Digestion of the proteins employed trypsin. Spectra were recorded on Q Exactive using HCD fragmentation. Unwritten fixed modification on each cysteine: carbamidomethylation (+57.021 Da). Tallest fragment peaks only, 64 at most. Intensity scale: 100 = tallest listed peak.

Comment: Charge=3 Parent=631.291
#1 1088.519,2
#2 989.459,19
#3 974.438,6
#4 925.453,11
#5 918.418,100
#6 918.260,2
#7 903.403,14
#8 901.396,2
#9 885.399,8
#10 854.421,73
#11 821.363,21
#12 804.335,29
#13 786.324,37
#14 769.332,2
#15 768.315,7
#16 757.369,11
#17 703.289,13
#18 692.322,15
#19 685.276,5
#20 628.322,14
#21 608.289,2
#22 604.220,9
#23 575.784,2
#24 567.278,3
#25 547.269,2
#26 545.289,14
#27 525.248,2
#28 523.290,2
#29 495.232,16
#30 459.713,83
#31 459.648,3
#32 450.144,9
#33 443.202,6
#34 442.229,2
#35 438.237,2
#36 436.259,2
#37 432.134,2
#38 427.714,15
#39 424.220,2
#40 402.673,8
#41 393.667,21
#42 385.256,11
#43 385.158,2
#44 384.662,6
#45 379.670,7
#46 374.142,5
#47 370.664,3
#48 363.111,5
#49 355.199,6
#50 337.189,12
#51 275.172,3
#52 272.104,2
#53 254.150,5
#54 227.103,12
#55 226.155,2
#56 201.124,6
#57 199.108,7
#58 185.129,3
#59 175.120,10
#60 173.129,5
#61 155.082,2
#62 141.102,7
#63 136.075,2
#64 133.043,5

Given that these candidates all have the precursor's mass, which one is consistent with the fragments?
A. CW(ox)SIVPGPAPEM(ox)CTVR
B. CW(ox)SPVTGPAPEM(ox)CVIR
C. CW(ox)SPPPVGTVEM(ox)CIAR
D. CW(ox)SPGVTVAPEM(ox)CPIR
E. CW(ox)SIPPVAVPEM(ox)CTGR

Answer: D

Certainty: 0.90
Fragment matches: a1 (133.043) | internal PG (155.082) | internal VT-CO (173.129) | y1 (175.120) | internal PE-CO (199.108) | internal VT (201.124) | internal PE (227.103) | internal PGV (254.150) | internal PGVT (355.199) | b2 (363.111) | y3 (385.256) | y6-NH3(2+) (402.673) | y7-CH4SO(2+) (427.714) | b3-H2O (432.134) | b3 (450.144) | y7(2+) (459.713) | y8(2+) (495.232) | y4 (545.289) | b5 (604.220) | y5-CH4SO (628.322) | b6-H2O (685.276) | y5 (692.322) | b6 (703.289) | y6-CH4SO (757.369) | b7-H2O (786.324) | b7 (804.335) | y6 (821.363) | y7-CH4SO (854.421) | b8-H2O (885.399) | y7-NH3 (901.396) | b8 (903.403) | y7 (918.418) | y8-CH4SO (925.453) | b9 (974.438) | y8 (989.459) | y9 (1088.519)